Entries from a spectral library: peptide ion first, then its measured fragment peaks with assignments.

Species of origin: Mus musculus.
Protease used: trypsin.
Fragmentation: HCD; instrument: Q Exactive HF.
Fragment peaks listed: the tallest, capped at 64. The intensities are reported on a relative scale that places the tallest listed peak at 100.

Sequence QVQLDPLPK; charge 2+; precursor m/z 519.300
120.0805 ... 40
129.0655 ... 6
129.1018 ... 59 = y1-H2O
130.0644 ... 6
130.0858 ... 33 = y1-NH3
136.0752 ... 25
143.1170 ... 7
147.1121 ... 57 = y1
149.0443 ... 7
155.1172 ... 8
159.0907 ... 9
165.1016 ... 6
167.0544 ... 21
171.1129 ... 6
173.1275 ... 7
175.1185 ... 23
182.1281 ... 16
183.1120 ... 46
183.1486 ... 7
187.1065 ... 7
197.1274 ... 8
199.1795 ... 8
200.1385 ... 29 = a2
201.1227 ... 10
210.1226 ... 12 = b2-H2O
211.1072 ... 11 = b2-NH3
226.1541 ... 15 = y2-H2O
228.1343 ... 13 = b2
229.1168 ... 7
239.0934 ... 5
244.1643 ... 100 = y2
260.1956 ... 31
288.2017 ... 6
299.0603 ... 65
326.1683 ... 6 = internal-LDP
338.1809 ... 10 = b3-H2O
339.1643 ... 26 = b3-NH3
344.9741 ... 16
345.1548 ... 10
357.1746 ... 7 = internal-QLD
359.0265 ... 5
371.2249 ... 10
395.1865 ... 7
397.2346 ... 9
413.1968 ... 11
415.0347 ... 7
434.1928 ... 6
437.1995 ... 7
454.2999 ... 46 = y4
469.2176 ... 6
478.2235 ... 7
484.2324 ... 6
566.2921 ... 26 = b5-H2O
569.3272 ... 7 = y5
583.3016 ... 7
586.3621 ... 6
682.4090 ... 8 = y6
683.4153 ... 41
713.2863 ... 5
776.4204 ... 6 = b7-H2O
785.4045 ... 5
793.4436 ... 9 = y7-NH3
810.4641 ... 10 = y7
926.4984 ... 6
Probability: 99%